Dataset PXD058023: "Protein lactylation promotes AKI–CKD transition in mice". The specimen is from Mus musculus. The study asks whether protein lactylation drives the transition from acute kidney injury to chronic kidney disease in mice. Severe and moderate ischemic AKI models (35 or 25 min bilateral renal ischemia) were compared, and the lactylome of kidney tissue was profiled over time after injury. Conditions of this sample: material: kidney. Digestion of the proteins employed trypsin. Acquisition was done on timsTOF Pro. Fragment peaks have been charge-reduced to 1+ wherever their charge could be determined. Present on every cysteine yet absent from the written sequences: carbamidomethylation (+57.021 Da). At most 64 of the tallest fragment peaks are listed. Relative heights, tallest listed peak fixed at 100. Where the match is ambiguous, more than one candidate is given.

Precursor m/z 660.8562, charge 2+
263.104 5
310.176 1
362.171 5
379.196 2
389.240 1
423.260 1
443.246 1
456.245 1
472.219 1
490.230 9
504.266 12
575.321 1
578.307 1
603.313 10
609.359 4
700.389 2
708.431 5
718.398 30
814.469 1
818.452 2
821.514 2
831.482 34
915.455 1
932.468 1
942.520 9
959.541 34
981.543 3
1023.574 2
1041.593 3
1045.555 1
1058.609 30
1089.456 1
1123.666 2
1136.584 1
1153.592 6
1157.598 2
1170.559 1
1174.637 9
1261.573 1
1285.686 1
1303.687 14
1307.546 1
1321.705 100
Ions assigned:
m/z 389.240: y3 +LEK
m/z 504.266: y4 +D
m/z 718.398: y5 +K[hydroxyisobutyryl]
m/z 831.482: y6 +L
m/z 959.541: y7 +Q
m/z 1058.609: y8 +V
m/z 263.104: b2 +FD
m/z 362.171: b3 +V
m/z 490.230: b4 +Q
m/z 603.313: b5 +L
m/z 932.468: b7 +K[hydroxyisobutyryl]D
m/z 1045.555: b8 +L
m/z 700.389: y5-H2O
m/z 942.520: y7-NH3
m/z 472.219: b4-H2O
m/z 575.321: a5
m/z 456.245: int DVQL
Proposed peptides:
- FDVQLK[hydroxyisobutyryl]DLEK	very likely, 90%
Mods: hydroxyisobutyrylation on K6
Mass error: +0.4 ppm
Explained intensity: 52%
Cleavages seen: 7 of 9
Observed mass: 1319.698 Da
Residues the ladder does not order: F1-D2, E9-K10